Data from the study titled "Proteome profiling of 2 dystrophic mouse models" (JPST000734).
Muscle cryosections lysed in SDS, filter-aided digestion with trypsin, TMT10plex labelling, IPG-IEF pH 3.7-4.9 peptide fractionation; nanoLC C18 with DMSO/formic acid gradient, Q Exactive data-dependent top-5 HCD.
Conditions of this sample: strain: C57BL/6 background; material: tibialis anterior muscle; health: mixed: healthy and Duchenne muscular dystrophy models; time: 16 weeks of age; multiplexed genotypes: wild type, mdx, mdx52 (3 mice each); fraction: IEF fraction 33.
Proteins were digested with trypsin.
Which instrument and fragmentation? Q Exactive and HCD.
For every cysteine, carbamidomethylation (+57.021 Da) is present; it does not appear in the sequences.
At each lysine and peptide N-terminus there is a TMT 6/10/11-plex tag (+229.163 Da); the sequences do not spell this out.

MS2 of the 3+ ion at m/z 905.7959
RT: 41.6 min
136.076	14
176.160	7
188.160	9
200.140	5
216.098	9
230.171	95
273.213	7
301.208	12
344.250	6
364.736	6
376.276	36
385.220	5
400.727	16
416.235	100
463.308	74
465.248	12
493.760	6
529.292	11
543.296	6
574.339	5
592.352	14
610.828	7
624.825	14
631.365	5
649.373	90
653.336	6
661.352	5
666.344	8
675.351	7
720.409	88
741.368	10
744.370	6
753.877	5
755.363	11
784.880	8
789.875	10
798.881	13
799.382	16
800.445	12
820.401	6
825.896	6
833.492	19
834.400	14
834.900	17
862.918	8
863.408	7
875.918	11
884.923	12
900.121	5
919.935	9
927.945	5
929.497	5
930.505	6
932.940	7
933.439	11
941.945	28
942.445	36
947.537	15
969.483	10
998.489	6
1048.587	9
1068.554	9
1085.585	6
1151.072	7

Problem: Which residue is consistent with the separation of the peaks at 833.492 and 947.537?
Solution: A residue mass of 114.043, that of asparagine (N), matches the observed gap of 114.045.

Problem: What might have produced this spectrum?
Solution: ADLRDEGVYTCSATNLAGESK, 99%

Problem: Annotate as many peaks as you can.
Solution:
376.276 y1
463.308 y2
592.352 y3
649.373 y4
720.409 y5
833.492 y6
947.537 y7
1048.587 y8
301.208 b1
416.235 b2
800.445 b5
400.727 b5^2+
929.497 b6
465.248 b6^2+
493.760 b7^2+
1085.585 b8
543.296 b8^2+
624.825 b9^2+
675.351 b10^2+
755.363 b11^2+
798.881 b12^2+
834.400 b13^2+
884.923 b14^2+
941.945 b15^2+
998.489 b16^2+
574.339 y3-18
631.365 y4-18
930.505 y7-17
969.483 b7-17
1068.554 b8-17
666.344 b10-18^2+
789.875 b12-18^2+
875.918 b14-18^2+
932.940 b15-18^2+
933.439 b15-17^2+
273.213 a1
900.121 precursor-17^3+
216.098 int(TN)
385.220 int(DLR)
136.076 imm Y
230.171 cleaved tag
799.382 b12^2+ 13C
834.900 b13^2+ 13C
942.445 b15^2+ 13C

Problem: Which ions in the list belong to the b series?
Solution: b1, b2, b5, b6, b7, b8, b9, b10, b11, b12, b13, b14, b15 and b16.

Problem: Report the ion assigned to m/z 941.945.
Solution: What appears at m/z 941.945 is b15^2+, namely the first 15 residues (ADLRDEGVYTCSATN), charge 2+.

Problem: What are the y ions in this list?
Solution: y1, y2, y3, y4, y5, y6, y7 and y8.

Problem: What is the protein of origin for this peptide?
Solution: Hemicentin-2 (Hmcn2, A2AJ76), residues 1889 to 1909.